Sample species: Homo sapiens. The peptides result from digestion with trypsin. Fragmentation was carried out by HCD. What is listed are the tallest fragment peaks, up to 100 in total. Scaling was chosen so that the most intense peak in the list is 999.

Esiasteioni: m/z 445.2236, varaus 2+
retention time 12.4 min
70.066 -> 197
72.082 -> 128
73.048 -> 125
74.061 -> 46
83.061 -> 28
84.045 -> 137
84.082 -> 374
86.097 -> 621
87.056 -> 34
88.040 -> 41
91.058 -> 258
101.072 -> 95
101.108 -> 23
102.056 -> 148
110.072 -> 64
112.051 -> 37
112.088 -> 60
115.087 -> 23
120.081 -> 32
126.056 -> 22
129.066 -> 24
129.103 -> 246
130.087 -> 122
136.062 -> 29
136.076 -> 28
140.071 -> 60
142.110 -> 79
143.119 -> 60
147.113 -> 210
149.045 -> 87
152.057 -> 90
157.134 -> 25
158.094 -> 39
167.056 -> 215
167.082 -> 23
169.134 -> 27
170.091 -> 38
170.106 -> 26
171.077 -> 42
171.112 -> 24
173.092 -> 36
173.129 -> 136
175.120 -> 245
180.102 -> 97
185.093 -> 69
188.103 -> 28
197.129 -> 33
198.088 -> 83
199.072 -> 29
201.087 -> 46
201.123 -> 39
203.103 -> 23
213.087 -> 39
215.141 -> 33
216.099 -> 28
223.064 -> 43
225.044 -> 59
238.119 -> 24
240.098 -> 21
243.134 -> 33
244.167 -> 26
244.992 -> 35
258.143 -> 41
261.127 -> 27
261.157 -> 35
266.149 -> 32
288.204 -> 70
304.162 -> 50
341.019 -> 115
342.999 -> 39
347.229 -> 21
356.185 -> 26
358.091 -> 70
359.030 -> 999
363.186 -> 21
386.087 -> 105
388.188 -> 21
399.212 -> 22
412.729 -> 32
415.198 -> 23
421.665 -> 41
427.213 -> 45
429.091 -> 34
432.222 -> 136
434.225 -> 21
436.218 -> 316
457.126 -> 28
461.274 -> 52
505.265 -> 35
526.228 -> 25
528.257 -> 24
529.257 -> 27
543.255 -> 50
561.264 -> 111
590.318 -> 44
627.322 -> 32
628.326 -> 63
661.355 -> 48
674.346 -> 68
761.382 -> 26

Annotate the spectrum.
y1 +R 175.120; y2 +E 304.162; y3 +Q 432.222; y4 +E 561.264; y5 +L 674.346; y6 +S 761.382; b2 +QS 216.099; y1-17 158.094; y3-17 415.198; y4-18 543.255; b2-18 198.088; b2-17 199.072; a1 101.072; a2 188.103; precursor-18(2+) 436.218; E-18 immonium 84.045; L/I immonium 86.097; E immonium 102.056; R-17 immonium 112.088

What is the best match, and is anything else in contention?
{"QSLEQER": "99%"}

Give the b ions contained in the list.
b2.